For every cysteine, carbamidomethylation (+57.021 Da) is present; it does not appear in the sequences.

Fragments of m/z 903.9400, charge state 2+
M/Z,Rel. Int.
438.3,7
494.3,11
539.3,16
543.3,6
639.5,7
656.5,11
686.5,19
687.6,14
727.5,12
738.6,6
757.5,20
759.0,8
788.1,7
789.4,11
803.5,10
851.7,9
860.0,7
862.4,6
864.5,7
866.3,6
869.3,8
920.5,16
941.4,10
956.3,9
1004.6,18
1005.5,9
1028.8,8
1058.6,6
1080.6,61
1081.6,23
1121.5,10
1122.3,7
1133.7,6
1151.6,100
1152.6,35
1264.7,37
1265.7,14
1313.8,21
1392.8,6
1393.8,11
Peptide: VSDLQLACYAFTSFGK
Estimated confidence: 99%
Other possibilities: nothing close
Mods: only the fixed ones
Theoretical neutral mass: 1805.8658 Da
Mass error: -0.2 ppm
Share of listed intensity explained: 66%
Bond coverage: 9 of 15
Protein: Peroxisomal carnitine O-octanoyltransferase (CROT, A0A8V0XIT5)
Protein positions: 391-406
Measured neutral mass: 1805.865 Da
Interpreted peaks: 438.3 (y4), 539.3 (y5 +T), 686.5 (y6 +F), 757.5 (y7 +A), 920.5 (y8 +Y), 1080.6 (y9 +C), 1151.6 (y10 +A), 1264.7 (y11 +L), 1392.8 (y12 +Q), 543.3 (b5), 656.5 (b6 +L), 727.5 (b7 +A), 1121.5 (b10 +CYA), 1133.7 (y10-H2O), 639.5 (b6-NH3), 1081.6 (y9 iso1), 1152.6 (y10 iso1), 1265.7 (y11 iso1)

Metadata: The sample under study is from Gallus gallus. The protein sample was treated with trypsin for digestion. Instrument | LTQ Orbitrap Velos. The fragment scans are low resolution (about ±0.5 m/z).